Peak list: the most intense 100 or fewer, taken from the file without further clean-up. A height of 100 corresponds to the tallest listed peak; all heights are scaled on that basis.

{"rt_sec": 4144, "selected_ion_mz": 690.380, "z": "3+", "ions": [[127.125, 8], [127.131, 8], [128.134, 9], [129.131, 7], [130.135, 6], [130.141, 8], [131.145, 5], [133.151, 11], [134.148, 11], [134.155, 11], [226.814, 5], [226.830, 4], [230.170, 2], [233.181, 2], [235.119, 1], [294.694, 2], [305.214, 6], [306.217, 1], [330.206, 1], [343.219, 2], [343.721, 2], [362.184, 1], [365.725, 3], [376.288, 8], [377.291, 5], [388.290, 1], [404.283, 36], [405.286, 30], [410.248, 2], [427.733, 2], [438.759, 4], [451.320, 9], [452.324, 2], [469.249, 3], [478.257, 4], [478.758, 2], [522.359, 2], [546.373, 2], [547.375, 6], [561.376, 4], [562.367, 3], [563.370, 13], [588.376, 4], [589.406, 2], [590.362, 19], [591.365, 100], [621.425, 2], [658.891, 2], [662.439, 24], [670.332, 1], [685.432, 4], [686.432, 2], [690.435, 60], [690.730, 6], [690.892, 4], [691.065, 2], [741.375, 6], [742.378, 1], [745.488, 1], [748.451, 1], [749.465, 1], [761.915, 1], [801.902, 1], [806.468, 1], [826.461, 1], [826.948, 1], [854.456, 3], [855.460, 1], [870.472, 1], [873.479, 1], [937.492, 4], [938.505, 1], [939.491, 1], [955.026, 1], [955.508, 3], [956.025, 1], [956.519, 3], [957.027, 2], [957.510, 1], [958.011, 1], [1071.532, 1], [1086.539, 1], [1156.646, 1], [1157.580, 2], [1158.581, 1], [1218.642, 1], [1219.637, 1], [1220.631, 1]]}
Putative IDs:
1. (tmtpro)-DYSAITMAINPHK(tmtpro) 90%
Calculated monoisotopic mass: 2068.1272 Da
Matched intensity: 27%
Bonds covered: 9 of 12
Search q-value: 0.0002
Protein match: DUF4423 domain-containing protein (Bd2625, Q6MJZ1)
Protein positions: 197-209
Taxon: Bdellovibrio bacteriovorus
Residues the ladder does not order: D1-S3, I9-N10
What each peak is:
451.32 y1+
588.38 y2+
294.69 y2++
685.43 y3+
343.22 y3++
670.33 b3+
741.38 b4+
854.46 b5+
955.51 b6+
1086.54 b7+
1157.58 b8+
937.49 b6-H2O+
826.46 a5+
305.21 cleaved tag
127.13 reporter ion
127.13 reporter ion
128.13 reporter ion
129.13 reporter ion
130.14 reporter ion
130.14 reporter ion
131.15 reporter ion
133.15 reporter ion
134.15 reporter ion
134.16 reporter ion
306.22 cleaved tag 13C
343.72 y3++ 13C
452.32 y1+ 13C
686.43 y3+ 13C
742.38 b4+ 13C
855.46 b5+ 13C
956.52 b6+ 13C
1158.58 b8+ 13C

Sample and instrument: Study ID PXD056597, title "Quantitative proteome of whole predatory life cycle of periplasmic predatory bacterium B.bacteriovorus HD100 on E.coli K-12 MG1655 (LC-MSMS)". The sample was prepared from Bdellovibrio bacteriovorus HD100. Conditions of this sample: strain: HD100 and K-12 MG1655; material: cell pellet; genotype: wild type; medium: Ca/HEPES buffer. Proteins were proteolysed with trypsin. MS instrument: Orbitrap Fusion Lumos.